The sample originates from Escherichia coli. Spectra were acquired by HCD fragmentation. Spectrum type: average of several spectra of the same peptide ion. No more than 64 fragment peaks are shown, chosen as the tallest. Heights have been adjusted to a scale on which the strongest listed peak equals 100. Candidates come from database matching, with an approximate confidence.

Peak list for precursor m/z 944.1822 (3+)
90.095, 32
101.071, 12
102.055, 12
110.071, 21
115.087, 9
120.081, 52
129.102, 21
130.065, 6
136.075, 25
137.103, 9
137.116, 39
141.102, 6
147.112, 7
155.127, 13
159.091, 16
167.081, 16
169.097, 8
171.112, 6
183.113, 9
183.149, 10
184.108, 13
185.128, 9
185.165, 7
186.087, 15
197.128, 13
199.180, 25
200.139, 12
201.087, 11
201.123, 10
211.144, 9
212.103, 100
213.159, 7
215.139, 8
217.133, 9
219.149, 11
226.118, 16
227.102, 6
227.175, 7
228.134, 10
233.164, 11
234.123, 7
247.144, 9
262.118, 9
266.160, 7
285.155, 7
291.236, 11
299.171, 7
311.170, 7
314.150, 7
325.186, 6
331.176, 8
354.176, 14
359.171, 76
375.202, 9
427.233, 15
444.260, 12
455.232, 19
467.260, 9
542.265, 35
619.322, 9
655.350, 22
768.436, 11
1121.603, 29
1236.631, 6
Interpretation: LLPNFIFVANIESK(+8.01)DPQQIISGNEK(+8.01)
Probability: 0.90
Mods: a heavy SILAC label on K14 and a heavy SILAC label on K25
Calculated mass: 2829.5247 Da
Organism: Escherichia coli
Residues the ladder does not order: P3-K14, P16-Q18, G22-E24
Peak assignments:
PNF internal: 359.171
imm F: 120.081
y1-H2O+: 137.116
y5+: 542.265
y10+: 1121.603
a2+: 199.180
y6+: 655.350
y4+: 455.232
PQQ internal: 354.176
y1+: 155.127
imm E: 102.055
imm Q: 101.071
y7+: 768.436
PQQI internal: 467.260
NFI internal: 375.202
PNFIF internal: 619.322
b2+: 227.175
VAN internal: 285.155
ANI internal: 299.171
y2-H2O+: 266.160
LPN internal: 325.186
y11+: 1236.631